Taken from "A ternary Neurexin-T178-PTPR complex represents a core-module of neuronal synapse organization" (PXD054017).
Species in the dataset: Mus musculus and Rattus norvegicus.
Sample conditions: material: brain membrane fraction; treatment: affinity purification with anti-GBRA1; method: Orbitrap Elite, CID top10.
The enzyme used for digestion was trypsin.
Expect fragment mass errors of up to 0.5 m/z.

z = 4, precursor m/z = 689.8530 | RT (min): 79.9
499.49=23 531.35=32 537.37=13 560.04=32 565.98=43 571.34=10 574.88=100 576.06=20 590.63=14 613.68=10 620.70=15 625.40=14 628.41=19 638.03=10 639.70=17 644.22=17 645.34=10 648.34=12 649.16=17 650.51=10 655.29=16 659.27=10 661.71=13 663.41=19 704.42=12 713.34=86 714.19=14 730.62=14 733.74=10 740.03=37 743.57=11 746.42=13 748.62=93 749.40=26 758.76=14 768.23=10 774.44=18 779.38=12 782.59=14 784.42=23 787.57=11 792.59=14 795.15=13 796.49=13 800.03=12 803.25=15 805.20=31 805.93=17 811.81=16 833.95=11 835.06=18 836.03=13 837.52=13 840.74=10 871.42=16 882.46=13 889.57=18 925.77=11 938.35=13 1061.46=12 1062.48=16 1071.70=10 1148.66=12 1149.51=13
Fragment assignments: 531.35 [y9++] | 574.88 [y10++] | 713.34 [b12++] | 748.62 [b13++] | 774.44 [y6+] | 805.20 [b14++] | 889.57 [y7+] | 1061.46 [y9+] | 1148.66 [y10+]
Match: QEIIKVTEQLIEAISN[Deamidated]GDFESYTK (60%); something else (40%)